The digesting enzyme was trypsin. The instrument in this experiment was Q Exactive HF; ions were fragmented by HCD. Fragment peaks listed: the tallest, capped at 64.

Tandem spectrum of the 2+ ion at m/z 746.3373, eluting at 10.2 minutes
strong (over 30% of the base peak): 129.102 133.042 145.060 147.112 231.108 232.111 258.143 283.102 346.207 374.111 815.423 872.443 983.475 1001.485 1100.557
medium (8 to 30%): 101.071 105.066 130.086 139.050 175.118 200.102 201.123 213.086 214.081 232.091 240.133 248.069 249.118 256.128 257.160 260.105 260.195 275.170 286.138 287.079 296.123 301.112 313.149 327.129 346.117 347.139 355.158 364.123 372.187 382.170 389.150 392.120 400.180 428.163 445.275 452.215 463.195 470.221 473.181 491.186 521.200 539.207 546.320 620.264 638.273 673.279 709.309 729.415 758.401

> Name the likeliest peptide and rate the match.
SGSC[Carbamidomethyl]VEGGPDTVAQK, probability 99%

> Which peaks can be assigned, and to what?
147.112 [y1], 275.170 [y2], 346.207 [y3], 445.275 [y4], 546.320 [y5], 758.401 [y7], 815.423 [y8], 872.443 [y9], 1001.485 [y10], 1100.557 [y11], 145.060 [b2], 232.091 [b3], 392.120 [b4], 491.186 [b5], 129.102 [y1-H2O], 130.086 [y1-NH3], 257.160 [y2-H2O], 258.143 [y2-NH3], 983.475 [y10-H2O], 214.081 [b3-H2O], 374.111 [b4-H2O], 473.181 [b5-H2O], 463.195 [a5], 200.102 [int AQ], 201.123 [int TV], 213.086 [int PD], 232.111 [int C[Carbamidomethyl]V-CO], 248.069 [int SC[Carbamidomethyl]], 260.105 [int C[Carbamidomethyl]V], 286.138 [int VEG], 327.129 [int GGPD], 347.139 [int SC[Carbamidomethyl]V], 389.150 [int C[Carbamidomethyl]VE], 101.071 [Imm-Q], 133.042 [Imm-C(cam)]

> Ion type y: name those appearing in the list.
y1, y2, y3, y4, y5, y7, y8, y9, y10 and y11.

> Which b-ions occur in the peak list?
b2, b3, b4 and b5.

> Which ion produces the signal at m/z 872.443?
What appears at m/z 872.443 is y9, namely the last 9 residues (GGPDTVAQK), charge 1+.

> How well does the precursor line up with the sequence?
Computed m/z 746.3408, giving -4.7 ppm error.